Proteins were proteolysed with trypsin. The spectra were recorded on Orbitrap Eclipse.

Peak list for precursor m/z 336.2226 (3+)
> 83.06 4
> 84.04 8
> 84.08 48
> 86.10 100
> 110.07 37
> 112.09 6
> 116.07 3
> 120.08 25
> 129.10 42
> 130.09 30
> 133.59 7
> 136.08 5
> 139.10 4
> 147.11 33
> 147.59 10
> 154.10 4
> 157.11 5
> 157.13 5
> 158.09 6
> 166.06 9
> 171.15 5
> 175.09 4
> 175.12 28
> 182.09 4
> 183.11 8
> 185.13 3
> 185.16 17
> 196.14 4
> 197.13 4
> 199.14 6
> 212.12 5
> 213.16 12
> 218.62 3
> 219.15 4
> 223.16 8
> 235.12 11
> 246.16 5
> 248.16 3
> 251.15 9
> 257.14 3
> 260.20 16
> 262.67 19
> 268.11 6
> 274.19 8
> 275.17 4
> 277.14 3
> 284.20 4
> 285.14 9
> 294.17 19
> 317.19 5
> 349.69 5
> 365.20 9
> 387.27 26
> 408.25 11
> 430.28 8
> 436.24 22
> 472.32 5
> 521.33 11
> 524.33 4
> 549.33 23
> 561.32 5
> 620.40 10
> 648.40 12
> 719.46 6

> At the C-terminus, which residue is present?
Residue: lysine (K).

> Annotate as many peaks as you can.
y1 147.11, y2 260.20, b2 294.17, b2++ 147.59, b3 365.20, b3++ 183.11, b4 436.24, b4++ 218.62, b5 549.33, b5++ 275.17, b6 648.40, y1-H2O 129.10, y1-NH3 130.09, b2-NH3 277.14, a4 408.25, a5 521.33, a6 620.40, int(AL-CO) 157.13, int(VV-CO) 171.15, int(AL) 185.13, int(LV-CO) 185.16, int(VV) 199.14, int(LV) 213.16, int(ALV) 284.20, imm K-NH3 84.08, imm L/I 86.10, imm H 110.07, imm R-NH3 112.09

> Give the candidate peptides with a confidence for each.
RHAALVVLK
Assignment confidence: 99%

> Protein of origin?
FHA domain-containing protein (TGME49_267600, S8EYV9), residues 207 to 215.